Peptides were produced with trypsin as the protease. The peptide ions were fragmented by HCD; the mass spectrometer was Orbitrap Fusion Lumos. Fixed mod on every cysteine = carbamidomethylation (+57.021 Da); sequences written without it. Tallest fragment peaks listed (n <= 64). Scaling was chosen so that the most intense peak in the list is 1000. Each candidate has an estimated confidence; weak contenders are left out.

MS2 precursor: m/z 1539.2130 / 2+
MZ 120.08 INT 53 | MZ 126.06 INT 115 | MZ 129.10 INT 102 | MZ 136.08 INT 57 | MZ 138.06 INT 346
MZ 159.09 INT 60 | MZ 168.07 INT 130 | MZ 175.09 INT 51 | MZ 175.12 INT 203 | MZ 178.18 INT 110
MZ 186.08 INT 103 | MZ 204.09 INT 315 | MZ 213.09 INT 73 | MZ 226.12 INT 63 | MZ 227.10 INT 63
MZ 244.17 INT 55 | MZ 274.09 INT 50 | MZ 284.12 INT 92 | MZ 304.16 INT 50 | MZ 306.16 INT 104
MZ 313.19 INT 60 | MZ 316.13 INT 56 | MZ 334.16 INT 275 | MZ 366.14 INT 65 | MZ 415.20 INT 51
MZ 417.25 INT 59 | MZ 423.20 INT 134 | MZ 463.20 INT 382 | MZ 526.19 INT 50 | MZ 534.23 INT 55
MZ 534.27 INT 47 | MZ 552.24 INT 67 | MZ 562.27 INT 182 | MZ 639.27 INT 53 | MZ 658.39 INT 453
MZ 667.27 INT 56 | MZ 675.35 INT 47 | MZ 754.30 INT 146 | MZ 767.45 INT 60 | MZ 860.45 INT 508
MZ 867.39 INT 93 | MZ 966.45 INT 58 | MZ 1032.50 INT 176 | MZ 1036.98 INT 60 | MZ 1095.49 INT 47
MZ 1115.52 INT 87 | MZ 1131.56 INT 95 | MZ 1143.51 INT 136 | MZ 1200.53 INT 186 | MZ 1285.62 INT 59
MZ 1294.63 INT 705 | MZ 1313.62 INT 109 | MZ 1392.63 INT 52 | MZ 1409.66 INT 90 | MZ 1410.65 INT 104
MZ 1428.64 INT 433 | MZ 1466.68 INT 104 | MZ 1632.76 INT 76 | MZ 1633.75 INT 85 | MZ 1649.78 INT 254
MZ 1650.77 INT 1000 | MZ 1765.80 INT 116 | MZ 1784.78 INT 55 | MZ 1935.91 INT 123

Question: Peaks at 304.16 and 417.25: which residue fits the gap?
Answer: Observed difference: 113.09. Matching residue: leucine or isoleucine (L/I). Residue mass: 113.08.

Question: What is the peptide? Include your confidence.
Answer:
1) FWEVISDEHGIDPSGNYVGDSDLQLER - 99%

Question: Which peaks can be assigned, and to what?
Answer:
* 120.08 = immonium F
* 136.08 = immonium Y
* 159.09 = immonium W
* 175.12 = y1
* 213.09 = internal-DP
* 304.16 = y2
* 306.16 = a2
* 316.13 = internal-WE
* 334.16 = b2
* 415.20 = internal-WEV
* 417.25 = y3
* 423.20 = internal-HGID
* 463.20 = b3
* 534.27 = a4
* 562.27 = b4
* 658.39 = y5
* 675.35 = b5
* 860.45 = y7
* 1032.50 = y9
* 1115.52 = a9
* 1131.56 = y10
* 1143.51 = b9
* 1200.53 = b10
* 1285.62 = a11
* 1294.63 = y11
* 1313.62 = b11
* 1428.64 = b12
* 1632.76 = y15-NH3
* 1633.75 = y15-NH3 iso1
* 1649.78 = y15
* 1765.80 = b16-H2O

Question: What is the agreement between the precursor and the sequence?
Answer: Error in ppm: +2.1 (calculated m/z 1539.2098).